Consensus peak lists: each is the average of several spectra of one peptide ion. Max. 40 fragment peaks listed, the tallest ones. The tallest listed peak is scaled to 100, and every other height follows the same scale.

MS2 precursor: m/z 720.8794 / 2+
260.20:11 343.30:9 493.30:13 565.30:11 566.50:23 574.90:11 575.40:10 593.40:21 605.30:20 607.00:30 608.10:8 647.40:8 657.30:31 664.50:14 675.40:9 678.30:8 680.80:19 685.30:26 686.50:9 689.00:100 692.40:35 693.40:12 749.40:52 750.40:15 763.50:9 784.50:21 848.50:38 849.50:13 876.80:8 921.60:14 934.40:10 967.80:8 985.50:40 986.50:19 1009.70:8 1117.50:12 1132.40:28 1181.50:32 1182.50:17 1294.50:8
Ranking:
  LDNLHVAM(ox)VGDLK: almost certain, 99%
Mods: oxidation on M8
Formula: C62H105N17O20S
Calculated mass: 1439.7443 Da
Backbone bonds with an ion: 8 of 12
Protein: Aspartate carbamoyltransferase catalytic subunit (pyrB, P0A786)
Residues: 153-165
Protein's organism: Escherichia coli
Order not fixed by the main ion series: M8-D11, L12-K13
What each peak is: y2 at 260.20, y6 at 678.30, y7 at 749.40, y8 at 848.50, y9 at 985.50, y9^2+ at 493.30, y11^2+ at 607.00, y12^2+ at 664.50, b3 at 343.30, b5 at 593.40, b6 at 692.40, b7 at 763.50, b11 at 1181.50, b5-18 at 575.40, b6-17 at 675.40, a5 at 565.30, b6 iso1 at 693.40, y7 iso1 at 750.40, y8 iso1 at 849.50, y9 iso1 at 986.50, b11 iso1 at 1182.50

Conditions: The sample originates from Escherichia coli. Fragment ions were generated by CID. Fragments were measured at unit resolution, so match them within 0.5 m/z.